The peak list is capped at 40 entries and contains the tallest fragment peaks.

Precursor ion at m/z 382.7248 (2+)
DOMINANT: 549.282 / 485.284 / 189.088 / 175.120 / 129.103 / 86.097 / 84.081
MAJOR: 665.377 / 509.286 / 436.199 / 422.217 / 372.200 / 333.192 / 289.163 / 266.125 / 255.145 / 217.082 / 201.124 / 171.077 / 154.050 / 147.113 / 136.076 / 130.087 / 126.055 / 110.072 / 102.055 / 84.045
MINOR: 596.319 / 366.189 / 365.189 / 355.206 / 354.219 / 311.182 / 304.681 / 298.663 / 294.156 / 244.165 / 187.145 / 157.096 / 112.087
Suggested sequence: VGVHQPK (prob. 99%)
Mods: none
Theoretical neutral mass: 763.4341 Da
Error: +1.3 ppm
Matched intensity: 37%
Cleavages seen: 5 of 6
Protein's organism: Bombyx mori
Assigned peaks: Q-NH3 immonium at 84.05; K-NH3 immonium at 84.08; H immonium at 110.07; a2 at 129.10; y1-NH3 at 130.09; y1 at 147.11; b2 at 157.10; y2 at 244.17; y4^2 at 255.15; int. GVH at 294.16; y5^2 at 304.68; y6^2 at 333.19; int. GVHQ at 422.22; y4 at 509.29; y6 at 665.38

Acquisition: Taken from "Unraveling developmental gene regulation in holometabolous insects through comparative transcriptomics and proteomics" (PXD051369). Sample origin: Bombyx mori. Recorded for this sample: material: whole animal; time: pupa, day 3 post-pupation; stage: pupa. The peptides come from proteins digested with trypsin. Fragmentation by HCD; spectra measured on Orbitrap Exploris 480.